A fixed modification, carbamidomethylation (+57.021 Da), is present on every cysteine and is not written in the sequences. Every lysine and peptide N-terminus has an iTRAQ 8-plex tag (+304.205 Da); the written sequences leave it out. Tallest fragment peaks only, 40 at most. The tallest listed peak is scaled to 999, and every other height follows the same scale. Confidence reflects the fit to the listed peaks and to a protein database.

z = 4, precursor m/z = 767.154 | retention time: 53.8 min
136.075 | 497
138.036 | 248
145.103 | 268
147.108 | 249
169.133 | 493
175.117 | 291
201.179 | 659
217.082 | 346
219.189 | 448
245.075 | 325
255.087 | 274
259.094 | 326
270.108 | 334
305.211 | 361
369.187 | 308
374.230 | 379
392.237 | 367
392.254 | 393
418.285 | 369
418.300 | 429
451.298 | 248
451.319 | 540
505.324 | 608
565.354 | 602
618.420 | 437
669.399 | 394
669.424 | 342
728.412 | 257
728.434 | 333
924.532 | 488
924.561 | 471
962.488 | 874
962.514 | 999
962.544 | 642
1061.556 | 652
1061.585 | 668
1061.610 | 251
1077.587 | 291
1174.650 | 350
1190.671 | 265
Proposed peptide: SILNDDVLFDEAASEAFPVYNK 90%
Modified residues: only the fixed ones | Theoretical neutral mass: 3064.5855 Da | Explained intensity: 37% | Bonds covered: 10 of 21 | Taxon: Arachis hypogaea | Stretches of unproven order: N4-D6, F9-F17, P18-V19
Annotated peaks:
136.075 | 497 immonium Y
138.036 | 248 unassigned
145.103 | 268 unassigned
147.108 | 249 unassigned
169.133 | 493 unassigned
175.117 | 291 unassigned
201.179 | 659 unassigned
217.082 | 346 unassigned
219.189 | 448 unassigned
245.075 | 325 unassigned
255.087 | 274 unassigned
259.094 | 326 unassigned
270.108 | 334 unassigned
305.211 | 361 cleaved tag
369.187 | 308 unassigned
374.230 | 379 unassigned
392.237 | 367 b(1)+
392.254 | 393 unassigned
418.285 | 369 unassigned
418.300 | 429 unassigned
451.298 | 248 unassigned
451.319 | 540 y(1)+
505.324 | 608 b(2)+
565.354 | 602 y(2)+
618.420 | 437 b(3)+
669.399 | 394 unassigned
669.424 | 342 unassigned
728.412 | 257 unassigned
728.434 | 333 y(3)+
924.532 | 488 y(5)+
924.561 | 471 unassigned
962.488 | 874 unassigned
962.514 | 999 b(6)+
962.544 | 642 unassigned
1061.556 | 652 unassigned
1061.585 | 668 b(7)+
1061.610 | 251 unassigned
1077.587 | 291 unassigned
1174.650 | 350 b(8)+
1190.671 | 265 unassigned

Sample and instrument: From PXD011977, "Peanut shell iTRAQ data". organism=Arachis hypogaea. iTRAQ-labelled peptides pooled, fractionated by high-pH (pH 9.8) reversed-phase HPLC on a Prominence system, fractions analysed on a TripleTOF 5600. Conditions of this sample: run type: fraction series; material: shell; extract: high-pH reversed-phase peptide fraction; itraq channels: mixed treatment conditions. Cleavage enzyme: trypsin. MS used: TripleTOF 5600.